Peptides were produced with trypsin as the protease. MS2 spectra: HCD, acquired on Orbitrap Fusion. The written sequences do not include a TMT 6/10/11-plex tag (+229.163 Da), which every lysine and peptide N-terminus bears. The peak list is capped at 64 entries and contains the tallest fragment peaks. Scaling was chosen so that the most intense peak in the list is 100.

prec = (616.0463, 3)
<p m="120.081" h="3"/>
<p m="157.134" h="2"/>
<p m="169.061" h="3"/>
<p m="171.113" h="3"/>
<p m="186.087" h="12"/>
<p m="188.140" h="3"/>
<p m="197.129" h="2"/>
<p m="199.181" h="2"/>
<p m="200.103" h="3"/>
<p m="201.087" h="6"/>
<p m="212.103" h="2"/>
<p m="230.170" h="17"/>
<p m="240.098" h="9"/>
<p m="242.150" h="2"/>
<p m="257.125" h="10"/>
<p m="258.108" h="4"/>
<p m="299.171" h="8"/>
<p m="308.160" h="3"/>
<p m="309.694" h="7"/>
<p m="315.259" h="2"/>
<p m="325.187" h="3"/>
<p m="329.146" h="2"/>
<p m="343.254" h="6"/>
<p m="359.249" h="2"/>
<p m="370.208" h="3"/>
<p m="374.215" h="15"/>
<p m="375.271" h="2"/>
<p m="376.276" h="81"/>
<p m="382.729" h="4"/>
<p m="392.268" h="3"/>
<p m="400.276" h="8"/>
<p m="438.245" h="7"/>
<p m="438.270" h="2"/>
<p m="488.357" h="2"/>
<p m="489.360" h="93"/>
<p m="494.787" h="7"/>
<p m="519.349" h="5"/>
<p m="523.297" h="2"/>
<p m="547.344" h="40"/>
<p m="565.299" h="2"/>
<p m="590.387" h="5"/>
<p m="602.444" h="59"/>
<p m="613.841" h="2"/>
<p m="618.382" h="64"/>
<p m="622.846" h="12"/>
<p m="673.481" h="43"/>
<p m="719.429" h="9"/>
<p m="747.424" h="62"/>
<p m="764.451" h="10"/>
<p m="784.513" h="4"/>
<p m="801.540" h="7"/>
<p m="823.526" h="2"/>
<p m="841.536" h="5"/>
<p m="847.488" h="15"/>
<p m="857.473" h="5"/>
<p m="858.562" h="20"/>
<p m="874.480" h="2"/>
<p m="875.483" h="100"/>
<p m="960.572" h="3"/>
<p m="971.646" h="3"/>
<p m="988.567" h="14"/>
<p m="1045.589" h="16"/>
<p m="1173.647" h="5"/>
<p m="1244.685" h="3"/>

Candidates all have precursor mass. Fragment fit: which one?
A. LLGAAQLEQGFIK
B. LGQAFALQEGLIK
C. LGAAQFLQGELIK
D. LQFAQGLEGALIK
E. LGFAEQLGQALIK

LGFAEQLGQALIK, listed as E. b and y ions that find a matching peak: 3 for A, 6 for B, 6 for C, 8 for D and 17 for E.

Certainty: near certain, 99%
Matched peaks: 120.081 (F immonium) | 171.113 (int LG) | 186.087 (int GQ) | 200.103 (int QA) | 201.087 (int AE) | 230.170 (cleaved tag) | 240.098 (int EQ-H2O) | 242.150 (int QL) | 257.125 (int GQA) | 258.108 (int EQ) | 299.171 (int QLG) | 315.259 (a1+) | 329.146 (int AEQ) | 343.254 (b1+) | 359.249 (y1-NH3+) | 370.208 (int LGQA) | 376.276 (y1+) | 400.276 (b2+) | 489.360 (y2+) | 519.349 (a3+) | 547.344 (b3+) | 590.387 (a4+) | 602.444 (y3+) | 618.382 (b4+) | 673.481 (y4+) | 719.429 (a5+) | 747.424 (b5+) | 784.513 (y5-NH3+) | 801.540 (y5+) | 841.536 (y6-NH3+) | 847.488 (a6+) | 857.473 (b6-H2O+) | 858.562 (y6+) | 875.483 (b6+) | 960.572 (a7+) | 971.646 (y7+) | 988.567 (b7+) | 1045.589 (b8+) | 1173.647 (b9+) | 1244.685 (b10+)